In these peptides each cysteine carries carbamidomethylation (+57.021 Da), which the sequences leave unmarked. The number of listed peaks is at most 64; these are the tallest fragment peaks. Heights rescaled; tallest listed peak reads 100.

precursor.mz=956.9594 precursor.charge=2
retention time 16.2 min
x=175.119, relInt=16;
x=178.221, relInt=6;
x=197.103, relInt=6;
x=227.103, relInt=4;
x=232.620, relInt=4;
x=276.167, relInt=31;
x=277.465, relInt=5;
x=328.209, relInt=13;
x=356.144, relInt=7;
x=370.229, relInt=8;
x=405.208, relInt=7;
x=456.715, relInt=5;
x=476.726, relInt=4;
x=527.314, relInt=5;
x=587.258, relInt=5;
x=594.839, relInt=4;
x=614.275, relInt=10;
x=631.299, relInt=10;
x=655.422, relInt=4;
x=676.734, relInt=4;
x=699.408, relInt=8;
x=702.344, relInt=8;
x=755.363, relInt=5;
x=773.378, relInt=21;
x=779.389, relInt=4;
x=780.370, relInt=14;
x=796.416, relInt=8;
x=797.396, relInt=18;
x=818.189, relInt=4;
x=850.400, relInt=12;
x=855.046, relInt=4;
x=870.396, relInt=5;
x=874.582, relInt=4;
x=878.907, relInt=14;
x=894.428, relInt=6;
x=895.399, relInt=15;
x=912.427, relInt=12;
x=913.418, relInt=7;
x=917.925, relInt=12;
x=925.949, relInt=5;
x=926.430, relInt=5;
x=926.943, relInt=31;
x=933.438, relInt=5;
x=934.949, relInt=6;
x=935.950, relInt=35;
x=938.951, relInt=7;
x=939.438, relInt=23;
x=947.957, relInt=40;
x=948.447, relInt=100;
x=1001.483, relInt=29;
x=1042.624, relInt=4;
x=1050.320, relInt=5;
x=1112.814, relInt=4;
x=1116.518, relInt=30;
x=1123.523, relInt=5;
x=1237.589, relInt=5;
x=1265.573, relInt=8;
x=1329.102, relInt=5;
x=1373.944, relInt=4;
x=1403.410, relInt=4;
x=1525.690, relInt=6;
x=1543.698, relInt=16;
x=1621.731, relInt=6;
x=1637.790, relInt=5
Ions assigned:
- y1+, 175.12
- y2+, 276.17
- y3+, 405.21
- y5+, 631.30
- y6+, 702.34
- y7+, 773.38
- y9+, 1001.48
- y10+, 1116.52
- y14+, 1543.70
- y15++, 850.40
- b3+, 370.23
- b7+, 797.40
- b8+, 912.43
- b8++, 456.72
- y5-NH3+, 614.28
- y7-H2O+, 755.36
- y14-H2O+, 1525.69
- b2-NH3+, 197.10
- b7-H2O+, 779.39
- b7-NH3+, 780.37
- b8-H2O+, 894.43
- b8-NH3+, 895.40
- b10-NH3+, 1123.52
- b12-NH3+, 1265.57
- p-H2O++, 947.96
- p-NH3++, 948.45
- internal PE, 227.10
- internal PEE, 356.14
Call: GRRPSQDDVEAAPEETR [confident, 99%]
Modifications: none; Molecular formula: C76H125N27O31; Explained intensity: 62%; Backbone bonds with an ion: 10 of 16; Order not fixed by the main ion series: G1-R2, P4-D7, V9-E10, P13-E14

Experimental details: Sample details: run type: standard. Fragmentation = HCD. No biological sample was used; the peptides were synthesised.